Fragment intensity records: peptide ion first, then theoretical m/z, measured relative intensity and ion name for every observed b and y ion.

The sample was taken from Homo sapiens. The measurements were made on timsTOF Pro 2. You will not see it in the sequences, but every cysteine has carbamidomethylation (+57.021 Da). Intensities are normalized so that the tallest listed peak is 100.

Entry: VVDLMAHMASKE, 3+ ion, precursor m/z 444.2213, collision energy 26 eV
276.155   98 (y2)
434.225   100 (y4)
452.704   57 (y8++)
565.265   24 (y5)
702.324   57 (y6)
773.361   52 (y7)
904.402   26 (y8)

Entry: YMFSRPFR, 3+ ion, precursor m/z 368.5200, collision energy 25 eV
331.690   54 (y5++)
405.224   100 (y6++)
419.240   84 (y3)
465.221   41 (b7++)
470.745   85 (y7++)
575.341   15 (y4)
662.373   39 (y5)

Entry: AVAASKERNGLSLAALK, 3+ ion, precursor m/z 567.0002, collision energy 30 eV
171.113   59 (b2)
260.197   27 (y2)
402.271   16 (y4)
464.254   20 (b9++)
515.355   9 (y5)
586.343   38 (y11++)
592.823   100 (b12++)
602.387   22 (y6)
649.365   8 (b13++)
650.391   27 (y12++)
684.883   33 (b14++)
693.907   22 (y13++)
720.402   38 (b15++)
729.425   39 (y14++)
764.944   49 (y15++)
814.478   17 (y16++)
886.536   22 (y9)
927.501   34 (b9)
1097.606   18 (b11)

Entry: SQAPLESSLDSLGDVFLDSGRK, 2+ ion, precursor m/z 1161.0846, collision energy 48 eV
447.267   32 (y4)
713.346   38 (b7)
921.515   97 (y8)
1036.542   65 (y9)
1093.564   35 (y10)
1206.648   29 (y11)
1400.654   79 (b14)
1408.707   35 (y13)
1695.855   100 (y16)

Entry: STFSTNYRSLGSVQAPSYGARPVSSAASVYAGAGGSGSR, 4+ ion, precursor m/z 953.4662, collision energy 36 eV
319.172   30 (y3)
360.175   46 (y9++)
406.204   10 (y4)
441.707   20 (y10++)
463.226   60 (y5)
520.247   22 (y6)
534.757   26 (y12++)
591.284   19 (y7)
648.306   100 (y8)
649.310   71 (y15++)
651.310   18 (b12++)
700.844   33 (b13++)
719.343   28 (y9)
764.873   75 (b14++)
800.392   37 (b15++)
882.406   49 (y10)
932.967   28 (y21++)
1014.498   21 (y22++)
1068.507   47 (y12)
1106.541   32 (y24++)
1142.059   37 (y25++)
1157.559   24 (b10)
1206.089   59 (y26++)
1214.580   35 (b11)
1255.623   19 (y27++)
1336.657   47 (b26++)
1372.175   18 (b27++)
1400.680   20 (b13)
1415.691   11 (b28++)
1465.226   43 (b29++)
1546.757   21 (b30++)
1599.776   11 (b15)

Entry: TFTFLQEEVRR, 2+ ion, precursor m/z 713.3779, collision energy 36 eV
350.171   43 (b3)
430.288   38 (y3)
559.331   65 (y4)
610.324   30 (b5)
816.432   77 (y6)
929.516   17 (y7)
996.467   100 (b8)
1076.585   37 (y8)
1177.632   83 (y9)
1251.637   98 (b10)

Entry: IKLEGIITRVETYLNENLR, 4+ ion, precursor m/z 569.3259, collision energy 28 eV
355.270   37 (b3)
379.711   100 (y6++)
402.246   31 (y3)
484.313   56 (b4)
531.289   68 (y4)
541.334   51 (b5)
645.331   59 (y5)
654.419   68 (b6)
677.409   30 (b12++)
758.416   14 (y6)
758.940   59 (b13++)
1353.810   34 (b12)

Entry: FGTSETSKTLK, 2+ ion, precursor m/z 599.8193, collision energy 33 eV
576.372   92 (y5)
623.267   42 (b6)
677.419   100 (y6)
893.494   83 (y8)
1051.563   96 (y10)

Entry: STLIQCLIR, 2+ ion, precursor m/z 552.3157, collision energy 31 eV
302.171   23 (b3)
401.287   26 (y3)
415.255   21 (b4)
543.314   19 (b5)
561.318   32 (y4)
689.376   100 (y5)
802.460   29 (y6)
915.544   21 (y7)

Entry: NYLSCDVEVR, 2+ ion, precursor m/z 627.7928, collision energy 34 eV
274.187   33 (y2)
278.114   40 (b2)
391.198   8 (b3)
403.230   42 (y3)
478.230   17 (b4)
502.298   100 (y4)
617.325   25 (y5)
777.356   28 (y6)
864.388   69 (y7)
977.472   68 (y8)
1140.535   32 (y9)

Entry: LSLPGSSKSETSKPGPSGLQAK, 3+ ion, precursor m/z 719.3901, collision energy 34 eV
346.208   25 (y3)
411.260   42 (b4)
427.740   43 (y9++)
491.788   100 (y10++)
516.314   17 (y5)
585.828   18 (y12++)
642.346   57 (b7)
651.849   20 (b13++)
693.865   26 (y14++)
700.399   16 (y7)
757.420   25 (y8)
757.912   33 (y15++)
844.944   37 (y17++)
849.439   7 (b18++)
854.473   43 (y9)
873.455   28 (y18++)
921.981   43 (y19++)
978.523   20 (y20++)
1005.529   36 (b21++)
1022.039   32 (y21++)
1069.600   48 (y11)
1302.690   31 (b13)

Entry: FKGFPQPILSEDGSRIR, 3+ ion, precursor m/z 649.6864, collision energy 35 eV
276.171   31 (b2)
288.203   43 (y2)
294.682   55 (y5++)
333.192   30 (b3)
480.261   40 (b4)
516.775   50 (y9++)
558.316   9 (b10++)
588.358   28 (y5)
621.844   61 (y11++)
622.837   37 (b11++)
685.873   41 (y12++)
703.385   21 (y6)
705.372   19 (b6)
734.399   100 (y13++)
807.934   29 (y14++)
836.444   36 (y15++)
900.492   9 (y16++)
919.459   19 (y8)
1032.543   16 (y9)
1145.627   18 (y10)
1242.680   18 (y11)